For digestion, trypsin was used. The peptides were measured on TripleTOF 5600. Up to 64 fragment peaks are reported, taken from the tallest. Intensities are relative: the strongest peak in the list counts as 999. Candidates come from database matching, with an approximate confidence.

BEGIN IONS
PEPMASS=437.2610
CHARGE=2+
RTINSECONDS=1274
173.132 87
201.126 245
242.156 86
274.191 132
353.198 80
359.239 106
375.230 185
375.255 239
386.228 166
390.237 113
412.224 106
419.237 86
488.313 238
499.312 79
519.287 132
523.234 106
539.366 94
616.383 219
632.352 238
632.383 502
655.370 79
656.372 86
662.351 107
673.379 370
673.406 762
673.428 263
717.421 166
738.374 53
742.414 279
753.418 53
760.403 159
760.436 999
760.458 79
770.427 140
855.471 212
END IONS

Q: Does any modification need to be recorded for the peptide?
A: Modifications to report: none.

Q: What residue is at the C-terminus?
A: The residue is arginine (R).

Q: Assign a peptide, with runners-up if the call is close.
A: LSGQITVR [high]

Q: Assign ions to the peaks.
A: a2 = 173.13, b2 = 201.13, QI internal = 242.16, y2 = 274.19, y3 = 375.23, y4 = 488.31, y5 = 616.38, y6-H2O = 655.37, y6-NH3 = 656.37, y6 = 673.41, y7-H2O = 742.41, y7 = 760.44

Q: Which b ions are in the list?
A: b2.

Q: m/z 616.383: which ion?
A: Peak at m/z 616.383, assigned y5: the last 5 residues (QITVR), charge 1+.

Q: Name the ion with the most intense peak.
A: At m/z 760.436 the ion is y7, which denotes the last 7 residues (SGQITVR), charge 1+.

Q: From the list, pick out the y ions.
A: y2, y3, y4, y5, y6 and y7.